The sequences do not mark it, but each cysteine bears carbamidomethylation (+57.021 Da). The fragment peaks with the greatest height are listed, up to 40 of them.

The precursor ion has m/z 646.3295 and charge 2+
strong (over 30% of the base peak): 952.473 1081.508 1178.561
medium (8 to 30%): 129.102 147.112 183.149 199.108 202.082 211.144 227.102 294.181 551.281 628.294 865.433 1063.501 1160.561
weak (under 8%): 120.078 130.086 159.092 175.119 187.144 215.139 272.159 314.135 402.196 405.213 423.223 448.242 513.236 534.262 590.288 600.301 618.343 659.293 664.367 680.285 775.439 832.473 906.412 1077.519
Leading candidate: LPESSNIQEFK
Confidence: firm
PTMs: none | Formula: C57H90N14O20 | Precursor error: -0.9 ppm | Intensity explained: 83% | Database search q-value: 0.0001
Fragment matches:
m/z 1178.561: y10
m/z 952.473: y8
m/z 1081.508: y9
m/z 199.108: int PE-28
m/z 227.102: int PE
m/z 129.102: y1-18
m/z 1160.561: y10-18
m/z 628.294: b6
m/z 294.181: y2
m/z 865.433: y7
m/z 1063.501: y9-18
m/z 147.112: y1
m/z 551.281: y4
m/z 183.149: a2
m/z 202.082: int SN
m/z 211.144: b2
m/z 120.078: immonium F
m/z 130.086: y1-17
m/z 423.223: y3
m/z 664.367: y5
m/z 600.301: a6
m/z 314.135: int PES
m/z 405.213: y3-18
m/z 402.196: int SSNI

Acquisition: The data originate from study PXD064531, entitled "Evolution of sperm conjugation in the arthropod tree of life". Recorded for this sample: organism: Cuerna striata; material: spermatostyles (pooled from several males); extract: SDS-PAGE gel slice, in-gel tryptic digest; fraction: gel slice 3. The proteins had been digested by trypsin. Acquired on Orbitrap Fusion Lumos.